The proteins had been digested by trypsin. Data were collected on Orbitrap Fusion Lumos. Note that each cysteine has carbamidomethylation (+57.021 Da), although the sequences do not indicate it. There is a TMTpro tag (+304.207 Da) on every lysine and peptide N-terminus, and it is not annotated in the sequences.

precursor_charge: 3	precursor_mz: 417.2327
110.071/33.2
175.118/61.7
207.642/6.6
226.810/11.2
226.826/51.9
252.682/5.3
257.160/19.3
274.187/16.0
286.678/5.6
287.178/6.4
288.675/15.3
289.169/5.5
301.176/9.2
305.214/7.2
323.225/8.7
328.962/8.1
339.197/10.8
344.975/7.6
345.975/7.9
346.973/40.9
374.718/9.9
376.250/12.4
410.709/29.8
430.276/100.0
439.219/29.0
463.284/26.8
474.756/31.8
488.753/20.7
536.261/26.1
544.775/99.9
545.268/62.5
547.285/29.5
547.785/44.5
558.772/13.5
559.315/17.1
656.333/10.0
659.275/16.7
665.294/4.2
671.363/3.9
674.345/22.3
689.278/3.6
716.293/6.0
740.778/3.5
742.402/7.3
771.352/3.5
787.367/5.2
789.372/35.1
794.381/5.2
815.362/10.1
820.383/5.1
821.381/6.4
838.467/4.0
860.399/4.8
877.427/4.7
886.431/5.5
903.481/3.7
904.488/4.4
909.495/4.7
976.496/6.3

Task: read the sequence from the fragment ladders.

The precursor ion (m/z 417.2327, charge 3+) has a neutral mass of 1248.676 Da.

Take water plus a proton (19.018) as the start and read the y series from the C-terminus:
y1 175.118: +156.100 = R
y2 274.187: +99.069 = V
y? 430.276: +156.089 = possibly R, or G + V (order not shown)
y? 674.345: +244.069 = possibly D + E, or M(+15.99) + P (order not shown)
y? 789.372: +115.027 = D
Last y ion to MH+: 460.31 = R with the terminal +304.21

From the N-terminus, the b series, with one proton (1.007) as its origin:
b? 877.427: +876.420 = a stretch of undetermined residues
b? 976.496: +99.069 = V
The gap from the last b ion to the whole peptide (MH+, less water) is 255.18, which corresponds to possibly R + V (order not shown)

Given the precursor mass, the b ion at 877.427 and the y ion at 430.276 break bonds that are 57.01 apart: G

Together the steps give RD[gap 244.069]GVVR, with each open stretch written as its mass.

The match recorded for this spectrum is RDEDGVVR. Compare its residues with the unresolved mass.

244.069 = ED (calculated 244.070)
The peptide's calculated mass is 1248.675 Da.

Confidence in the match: confident
Fragment matches: 175.118 = y1, 274.187 = y2, 430.276 = y4, 674.345 = y6, 789.372 = y7, 288.675 = b2(2+), 410.709 = b4(2+), 877.427 = b5, 439.219 = b5(2+), 976.496 = b6, 488.753 = b6(2+), 257.160 = y2-NH3, 656.333 = y6-H2O, 559.315 = b2-NH3, 860.399 = b5-NH3, 305.214 = whole tag